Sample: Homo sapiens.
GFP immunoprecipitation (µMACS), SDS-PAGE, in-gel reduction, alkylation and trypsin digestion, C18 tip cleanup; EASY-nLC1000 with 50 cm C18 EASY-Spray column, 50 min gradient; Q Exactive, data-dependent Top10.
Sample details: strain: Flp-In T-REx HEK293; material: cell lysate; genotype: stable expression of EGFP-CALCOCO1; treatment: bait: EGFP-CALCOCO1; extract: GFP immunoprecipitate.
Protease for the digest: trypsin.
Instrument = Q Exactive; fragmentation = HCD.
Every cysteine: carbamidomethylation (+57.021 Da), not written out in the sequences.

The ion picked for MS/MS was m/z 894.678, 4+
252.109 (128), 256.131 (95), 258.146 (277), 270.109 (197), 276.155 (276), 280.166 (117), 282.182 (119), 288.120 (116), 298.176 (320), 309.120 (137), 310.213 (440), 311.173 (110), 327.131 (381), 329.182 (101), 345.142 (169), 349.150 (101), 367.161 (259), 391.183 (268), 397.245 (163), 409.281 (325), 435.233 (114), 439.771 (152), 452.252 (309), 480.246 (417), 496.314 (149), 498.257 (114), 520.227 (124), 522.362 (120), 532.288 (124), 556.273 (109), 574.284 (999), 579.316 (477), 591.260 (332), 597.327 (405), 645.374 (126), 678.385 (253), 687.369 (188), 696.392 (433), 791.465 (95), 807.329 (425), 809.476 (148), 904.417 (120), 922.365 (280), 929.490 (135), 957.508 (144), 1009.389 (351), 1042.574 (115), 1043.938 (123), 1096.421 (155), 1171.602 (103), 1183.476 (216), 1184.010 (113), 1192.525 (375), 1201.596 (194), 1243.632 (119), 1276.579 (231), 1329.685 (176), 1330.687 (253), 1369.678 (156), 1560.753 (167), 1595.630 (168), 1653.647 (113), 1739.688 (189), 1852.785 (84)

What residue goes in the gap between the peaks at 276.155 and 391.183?
They sit 115.028 apart, and that matches aspartate (D) (residue mass 115.027).

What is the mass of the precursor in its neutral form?
Evaluating 4 × (m/z − 1.00728) gives 3574.683 Da.

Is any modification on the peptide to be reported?
No, none to report.

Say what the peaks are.
276.16: y2 +EK, 391.18: y3 +D, 520.23: y4 +E, 591.26: y5 +A, 807.33: y7 +SE, 922.37: y8 +D, 1009.39: y9 +S, 1096.42: y10 +S, 1183.48: y11 +S, 1595.63: y15, 1739.69: y17 +SG, 1852.79: y18 +L, 1043.94: y20 2+ +PH, 1192.53: y23 2+ +PIS, 1276.58: y25 2+ +PA, 288.12: b3 +EAS, 498.26: b5 +PL, 597.33: b6 +V, 696.39: b7 +V, 809.48: b8 +I, 258.15: y2-H2O, 1184.01: y23-NH3 2+, 270.11: b3-H2O, 367.16: b4-H2O, 480.25: b5-H2O, 579.32: b6-H2O, 678.39: b7-H2O, 791.47: b8-H2O, 256.13: internal ASP, 280.17: internal SPL-H2O, 282.18: internal API, 298.18: internal SPL, 310.21: internal PLV, 311.17: internal ISQ-H2O, 329.18: internal ISQ, 397.25: internal SPLV, 409.28: internal PLVV, 435.23: internal ISPH, 522.36: internal PLVVI, 532.29: internal PISPH, 645.37: internal PISPHL

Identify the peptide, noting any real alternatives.
EASPLVVISQPAPISPHLSGPAEDSSSDSEAEDEK, 99%

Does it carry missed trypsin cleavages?
No site was missed.